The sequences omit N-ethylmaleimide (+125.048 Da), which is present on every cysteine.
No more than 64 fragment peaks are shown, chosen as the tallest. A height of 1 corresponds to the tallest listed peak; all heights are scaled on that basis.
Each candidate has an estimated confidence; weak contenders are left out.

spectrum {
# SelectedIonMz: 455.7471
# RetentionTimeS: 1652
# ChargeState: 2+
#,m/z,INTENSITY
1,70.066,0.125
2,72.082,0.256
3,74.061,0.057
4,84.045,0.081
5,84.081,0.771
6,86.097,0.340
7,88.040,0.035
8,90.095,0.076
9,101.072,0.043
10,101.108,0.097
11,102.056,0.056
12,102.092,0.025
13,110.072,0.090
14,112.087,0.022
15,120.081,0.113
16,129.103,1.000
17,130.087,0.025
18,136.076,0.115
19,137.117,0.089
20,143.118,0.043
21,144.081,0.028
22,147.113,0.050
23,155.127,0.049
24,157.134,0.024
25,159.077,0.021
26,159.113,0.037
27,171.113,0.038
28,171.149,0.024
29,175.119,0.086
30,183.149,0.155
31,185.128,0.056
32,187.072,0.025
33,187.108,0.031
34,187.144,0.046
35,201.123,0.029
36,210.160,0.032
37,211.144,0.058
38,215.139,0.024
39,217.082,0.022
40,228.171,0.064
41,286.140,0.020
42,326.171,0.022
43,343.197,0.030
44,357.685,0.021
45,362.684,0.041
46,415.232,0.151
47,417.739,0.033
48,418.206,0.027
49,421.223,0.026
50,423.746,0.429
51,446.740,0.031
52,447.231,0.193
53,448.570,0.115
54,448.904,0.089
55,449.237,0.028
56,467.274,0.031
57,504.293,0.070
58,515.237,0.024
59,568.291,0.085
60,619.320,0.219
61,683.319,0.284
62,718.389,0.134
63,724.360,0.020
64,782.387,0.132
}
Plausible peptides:
1. KVDFVM(ox)R 0.99
Mods: oxidation on M6
Monoisotopic mass: 909.4742 Da
Bonds covered: 5 of 6
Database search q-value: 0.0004
Neutral mass: 909.480 Da
Stretches of unproven order: V5-M6
Peak annotations: {"immonium V": 72.082, "immonium K-NH3": 84.081, "immonium D": 88.040, "a1": 101.108, "immonium R-NH3": 112.087, "immonium F": 120.081, "y1": 175.119, "b2-H2O": 210.160, "b2-NH3": 211.144, "b2": 228.171, "b3-NH3": 326.171, "b3": 343.197, "y3": 421.223, "prec-CH4SO^2+": 423.746, "prec-H2O^2+": 446.740, "prec-NH3^2+": 447.231, "y4-CH4SO": 504.293, "y4": 568.291, "y5-CH4SO": 619.320, "y5": 683.319, "y6-CH4SO": 718.389, "y6": 782.387}

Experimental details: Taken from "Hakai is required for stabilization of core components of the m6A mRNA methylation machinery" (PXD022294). Sample: Drosophila melanogaster. Experimental condition: strain: S2R+; material: cells; silac mix: Hakai knockdown (heavy) vs lacZ control knockdown (light), forward. The digestion used trypsin. Measured on Q Exactive Plus (HCD).